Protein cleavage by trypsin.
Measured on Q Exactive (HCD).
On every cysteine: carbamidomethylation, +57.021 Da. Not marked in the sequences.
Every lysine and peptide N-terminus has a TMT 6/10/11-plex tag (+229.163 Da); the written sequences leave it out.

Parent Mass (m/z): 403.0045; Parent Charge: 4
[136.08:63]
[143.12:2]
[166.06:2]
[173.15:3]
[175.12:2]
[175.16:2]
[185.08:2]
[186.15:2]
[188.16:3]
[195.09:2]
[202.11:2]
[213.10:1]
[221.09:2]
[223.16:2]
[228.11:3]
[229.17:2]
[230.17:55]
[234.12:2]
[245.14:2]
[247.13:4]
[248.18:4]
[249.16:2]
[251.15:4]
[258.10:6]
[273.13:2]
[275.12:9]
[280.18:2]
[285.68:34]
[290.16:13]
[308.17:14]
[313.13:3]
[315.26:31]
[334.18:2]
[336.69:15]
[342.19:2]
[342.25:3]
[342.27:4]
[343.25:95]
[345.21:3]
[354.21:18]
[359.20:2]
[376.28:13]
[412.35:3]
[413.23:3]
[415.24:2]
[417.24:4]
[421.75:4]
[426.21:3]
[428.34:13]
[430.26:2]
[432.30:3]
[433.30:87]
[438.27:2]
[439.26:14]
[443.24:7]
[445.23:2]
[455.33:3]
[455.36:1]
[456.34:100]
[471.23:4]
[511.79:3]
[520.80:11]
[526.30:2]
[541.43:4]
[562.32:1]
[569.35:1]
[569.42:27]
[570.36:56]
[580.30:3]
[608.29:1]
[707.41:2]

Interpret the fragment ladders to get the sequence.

At charge 4+, a precursor m/z of 403.0045 gives a neutral mass of 1607.989 Da.

From a start of water plus a proton (19.018), the y ions read from the C-terminal end:
y1 376.28: +357.26 = K(+229.16)
y2 433.30: +57.02 = G
y3 570.36: +137.06 = H
y4 707.41: +137.05 = H
Remaining mass between the last y ion and MH+: 901.59 = residues not identified by this step

Starting from a proton (1.007), the b series reads from the N-terminus:
b1 343.25: +342.24 = L/I with the terminal +229.16
b2 456.34: +113.09 = L/I
b3 569.42: +113.08 = L/I

Between the cleavages of b 569.42 and y 707.41, by the precursor mass: 333.17 = residues not identified by this step

These steps get as far as LLL(333.17 Da)HHGK, leaving the gaps open. L = Leu or Ile.

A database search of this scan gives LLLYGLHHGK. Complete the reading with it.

333.17 = YGL (calculated 333.169)
Whole peptide: calculated 1607.992 Da, measured 1607.989.

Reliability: almost certain
Annotated peaks: 376.28 -> y1+; 433.30 -> y2+; 570.36 -> y3+; 285.68 -> y3++; 707.41 -> y4+; 354.21 -> y4++; 439.26 -> y6++; 520.80 -> y7++; 343.25 -> b1+; 456.34 -> b2+; 569.42 -> b3+; 315.26 -> a1+; 428.34 -> a2+; 541.43 -> a3+; 195.09 -> internal-HG; 221.09 -> internal-YG; 223.16 -> internal-LH-CO; 247.13 -> internal-HH-CO; 251.15 -> internal-LH; 275.12 -> internal-HH; 308.17 -> internal-GLH; 334.18 -> internal-LYG; 445.23 -> internal-GLHH; 471.23 -> internal-YGLH; 136.08 -> Y immonium; 230.17 -> intact tag